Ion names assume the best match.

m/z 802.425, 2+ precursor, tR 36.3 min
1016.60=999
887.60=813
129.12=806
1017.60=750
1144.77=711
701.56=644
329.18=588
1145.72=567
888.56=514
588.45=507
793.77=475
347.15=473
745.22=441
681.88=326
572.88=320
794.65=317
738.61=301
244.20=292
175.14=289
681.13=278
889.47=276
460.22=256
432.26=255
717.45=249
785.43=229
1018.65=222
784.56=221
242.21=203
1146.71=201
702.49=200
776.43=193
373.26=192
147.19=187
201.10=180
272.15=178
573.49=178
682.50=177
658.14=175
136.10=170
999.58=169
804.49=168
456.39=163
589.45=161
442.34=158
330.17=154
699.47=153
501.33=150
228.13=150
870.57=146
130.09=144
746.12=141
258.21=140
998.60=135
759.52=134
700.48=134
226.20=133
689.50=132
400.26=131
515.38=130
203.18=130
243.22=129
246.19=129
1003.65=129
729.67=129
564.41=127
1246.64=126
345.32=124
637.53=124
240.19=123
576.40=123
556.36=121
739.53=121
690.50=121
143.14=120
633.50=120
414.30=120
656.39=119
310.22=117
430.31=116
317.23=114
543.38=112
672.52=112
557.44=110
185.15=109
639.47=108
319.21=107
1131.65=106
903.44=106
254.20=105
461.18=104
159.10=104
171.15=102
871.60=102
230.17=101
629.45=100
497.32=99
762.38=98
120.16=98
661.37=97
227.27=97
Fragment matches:
147.19  y1
244.20  y2
400.26  y3
501.33  y4
588.45  y5
701.56  y6
887.60  y7
1016.60  y8
1144.77  y9
572.88  y9^2
629.45  y10^2
658.14  y11^2
745.22  y13^2
203.18  b2
347.15  b4
460.22  b5
717.45  b7
903.44  b8
129.12  y1-H2O
226.20  y2-H2O
870.57  y7-NH3
185.15  b2-H2O
272.15  b3-H2O
329.18  b4-H2O
442.34  b5-H2O
699.47  b7-H2O
175.14  a2
319.21  a4
432.26  a5
998.60  b9-H2O or y8-H2O
999.58  b9-NH3 or y8-NH3
793.77  precursor-H2O^2
159.10  imm W
461.18  b5+i
589.45  y5+i
702.49  y6+i
871.60  y7-NH3+i
888.56  y7+i
1017.60  y8+i
1145.72  y9+i
Top hit: DSSGIKEWLSTRPK
Posterior probability: 99%
Not ruled out: none in contention
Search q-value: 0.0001
Protein's organism: Exaiptasia diaphana
Residues whose order the peaks leave open: none

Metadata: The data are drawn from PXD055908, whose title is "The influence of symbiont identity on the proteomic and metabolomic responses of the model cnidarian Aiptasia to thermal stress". The sample under study is from Exaiptasia diaphana. Sample details: material: host tissue fraction (symbionts removed). The peptides come from proteins digested with trypsin. How were the spectra acquired? On Orbitrap Fusion Lumos, using HCD. Expect fragment mass errors of up to 0.5 m/z.